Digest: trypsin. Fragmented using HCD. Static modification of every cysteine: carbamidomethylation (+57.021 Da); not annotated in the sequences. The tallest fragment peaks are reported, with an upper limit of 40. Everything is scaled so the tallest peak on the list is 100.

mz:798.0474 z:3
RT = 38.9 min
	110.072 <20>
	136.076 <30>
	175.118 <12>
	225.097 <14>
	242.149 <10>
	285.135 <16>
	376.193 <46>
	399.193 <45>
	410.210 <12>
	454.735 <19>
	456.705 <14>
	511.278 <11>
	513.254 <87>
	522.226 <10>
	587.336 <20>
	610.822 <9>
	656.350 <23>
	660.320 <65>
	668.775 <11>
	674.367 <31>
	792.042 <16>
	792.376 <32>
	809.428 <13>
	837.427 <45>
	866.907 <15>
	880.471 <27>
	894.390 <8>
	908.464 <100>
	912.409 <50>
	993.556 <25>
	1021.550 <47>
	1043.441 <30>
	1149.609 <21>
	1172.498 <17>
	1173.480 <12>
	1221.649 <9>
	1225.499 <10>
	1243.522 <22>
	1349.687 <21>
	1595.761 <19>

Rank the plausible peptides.
RVSIMSYALQAEMN(deam)HFHSNR
Estimated probability: 99%
Alternatives: n/a

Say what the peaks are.
110.07 is H immonium | 136.08 is Y immonium | 175.12 is y(1) | 225.10 is internal HS | 242.15 is internal LQ | 285.14 is internal HF | 376.19 is y(3) | 399.19 is y(6)^2 | 410.21 is b(7)-H2O^2 | 454.74 is b(8)^2 | 456.71 is y(7)^2 | 511.28 is b(9)^2 | 513.25 is y(4) | 522.23 is y(8)^2 | 587.34 is b(5) | 610.82 is b(11)^2 | 656.35 is b(6)-H2O | 660.32 is y(5) | 674.37 is b(6) | 792.04 is precursor-H2O^3 | 792.38 is precursor-NH3^3 | 809.43 is a(7) | 837.43 is b(7) | 866.91 is b(15)^2 | 880.47 is a(8) | 894.39 is y(7)-H2O | 908.46 is b(8) | 912.41 is y(7) | 993.56 is a(9) | 1021.55 is b(9) | 1043.44 is y(8) | 1149.61 is b(10) | 1172.50 is y(9) | 1225.50 is y(10)-H2O | 1243.52 is y(10) | 1349.69 is b(12) | 1595.76 is b(14)

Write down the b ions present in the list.
b5, b6, b7, b8, b9, b10, b11, b12, b14 and b15.

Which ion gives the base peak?
m/z 908.464 corresponds to b(8), i.e. the first 8 residues (RVSIMSYA), charge 1+.

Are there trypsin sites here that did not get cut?
Yes; the enzyme missed 1, after R1.

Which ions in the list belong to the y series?
y1, y3, y4, y5, y6, y7, y8, y9 and y10.